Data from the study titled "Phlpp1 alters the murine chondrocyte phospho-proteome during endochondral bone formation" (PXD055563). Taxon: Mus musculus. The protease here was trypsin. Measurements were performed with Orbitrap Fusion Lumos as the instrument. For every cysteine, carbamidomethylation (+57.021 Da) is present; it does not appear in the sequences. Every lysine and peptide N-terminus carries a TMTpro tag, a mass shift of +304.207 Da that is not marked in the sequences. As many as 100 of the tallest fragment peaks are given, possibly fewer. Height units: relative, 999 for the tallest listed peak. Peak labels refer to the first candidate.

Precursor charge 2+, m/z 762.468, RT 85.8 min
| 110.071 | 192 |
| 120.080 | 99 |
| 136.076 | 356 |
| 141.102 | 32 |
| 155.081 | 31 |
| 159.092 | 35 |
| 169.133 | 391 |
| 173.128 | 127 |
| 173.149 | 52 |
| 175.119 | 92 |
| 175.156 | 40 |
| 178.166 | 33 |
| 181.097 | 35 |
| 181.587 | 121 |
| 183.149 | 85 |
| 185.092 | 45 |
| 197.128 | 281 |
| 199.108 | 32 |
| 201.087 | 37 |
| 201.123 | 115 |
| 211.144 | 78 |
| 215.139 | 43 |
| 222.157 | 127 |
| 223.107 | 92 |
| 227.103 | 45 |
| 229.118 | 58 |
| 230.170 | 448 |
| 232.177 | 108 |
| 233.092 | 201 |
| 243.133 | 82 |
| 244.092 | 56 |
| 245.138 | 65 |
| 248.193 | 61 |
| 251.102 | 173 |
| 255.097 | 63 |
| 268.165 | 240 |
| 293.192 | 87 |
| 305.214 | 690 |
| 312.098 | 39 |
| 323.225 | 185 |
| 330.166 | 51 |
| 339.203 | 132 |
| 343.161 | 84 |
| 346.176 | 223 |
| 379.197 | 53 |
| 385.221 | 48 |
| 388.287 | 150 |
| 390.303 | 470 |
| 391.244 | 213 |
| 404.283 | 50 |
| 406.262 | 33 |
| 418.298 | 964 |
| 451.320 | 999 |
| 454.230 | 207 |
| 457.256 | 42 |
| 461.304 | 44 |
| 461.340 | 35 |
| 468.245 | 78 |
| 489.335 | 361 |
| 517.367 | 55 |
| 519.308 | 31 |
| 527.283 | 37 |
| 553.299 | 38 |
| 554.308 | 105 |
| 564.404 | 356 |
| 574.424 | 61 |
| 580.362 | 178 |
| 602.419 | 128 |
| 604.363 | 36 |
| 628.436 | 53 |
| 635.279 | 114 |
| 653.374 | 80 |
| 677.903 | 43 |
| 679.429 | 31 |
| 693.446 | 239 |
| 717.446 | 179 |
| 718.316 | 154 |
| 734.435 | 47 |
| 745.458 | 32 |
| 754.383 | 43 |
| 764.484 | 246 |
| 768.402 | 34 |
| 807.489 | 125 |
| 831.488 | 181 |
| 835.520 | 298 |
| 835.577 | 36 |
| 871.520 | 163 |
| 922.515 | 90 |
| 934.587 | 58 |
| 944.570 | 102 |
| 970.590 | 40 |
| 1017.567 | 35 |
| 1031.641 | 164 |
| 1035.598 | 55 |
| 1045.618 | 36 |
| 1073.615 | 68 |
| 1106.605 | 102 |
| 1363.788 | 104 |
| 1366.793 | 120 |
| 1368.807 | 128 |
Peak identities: 305.214 is tag ion, 343.161 is IDN internal, 390.303 is a1, 418.298 is b1, 451.320 is y1, 461.340 is a2, 489.335 is b2, 574.424 is a3, 580.362 is y2, 602.419 is b3, 693.446 is y3, 717.446 is b4, 807.489 is y4, 831.488 is b5, 922.515 is y5, 944.570 is b6, 1035.598 is y6, 1045.618 is a7, 1073.615 is b7
Sequence: LAIDNLEK 0.99
Mods: only the fixed ones; Bonds covered: 7 of 7; Organism: Mus musculus; Precursor neutral mass: 1522.921 Da